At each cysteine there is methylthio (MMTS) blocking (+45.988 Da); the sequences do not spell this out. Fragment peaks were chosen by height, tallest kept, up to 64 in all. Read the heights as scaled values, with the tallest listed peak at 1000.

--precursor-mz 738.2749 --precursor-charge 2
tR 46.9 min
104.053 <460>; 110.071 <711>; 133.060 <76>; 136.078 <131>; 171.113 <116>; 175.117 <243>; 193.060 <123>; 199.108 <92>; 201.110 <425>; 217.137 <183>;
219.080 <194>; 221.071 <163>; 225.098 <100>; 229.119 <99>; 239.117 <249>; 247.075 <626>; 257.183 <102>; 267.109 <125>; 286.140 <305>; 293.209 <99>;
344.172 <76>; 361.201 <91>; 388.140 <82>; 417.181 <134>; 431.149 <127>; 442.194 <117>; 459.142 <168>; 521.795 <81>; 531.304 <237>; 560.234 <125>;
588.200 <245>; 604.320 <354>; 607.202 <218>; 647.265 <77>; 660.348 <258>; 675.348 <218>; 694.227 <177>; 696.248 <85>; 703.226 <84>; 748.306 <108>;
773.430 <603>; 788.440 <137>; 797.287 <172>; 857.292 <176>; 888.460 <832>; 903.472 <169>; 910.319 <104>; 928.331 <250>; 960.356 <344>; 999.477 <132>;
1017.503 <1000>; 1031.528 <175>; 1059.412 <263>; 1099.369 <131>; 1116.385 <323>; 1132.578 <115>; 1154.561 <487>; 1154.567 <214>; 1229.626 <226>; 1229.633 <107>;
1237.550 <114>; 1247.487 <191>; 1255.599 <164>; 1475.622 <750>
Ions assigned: y1 at 133.060, y5 at 607.202, y6 at 694.227, y7 at 857.292, y8 at 928.331, y10 at 1116.385, b2 at 247.075, b4 at 417.181, y8-H2O at 910.319, y10-NH3 at 1099.369, a2 at 219.080, int(DIG) at 286.140, immonium M at 104.053, immonium H at 110.071, immonium Y at 136.078
Possible sequences: {"MDIGMAYSHTCSN": 0.99}
Mods: only the fixed ones | Chemical formula: C58H90N16O21S4 | Calculated monoisotopic mass: 1474.5349 Da | Precursor error: +0.2 ppm | Matched intensity: 27% | Bonds covered: 8 of 12

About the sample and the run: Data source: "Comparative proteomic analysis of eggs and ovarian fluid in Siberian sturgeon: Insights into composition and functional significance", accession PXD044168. The sample under study is from Acipenser baerii. Protease used: trypsin. Data were collected on Orbitrap Exploris 480.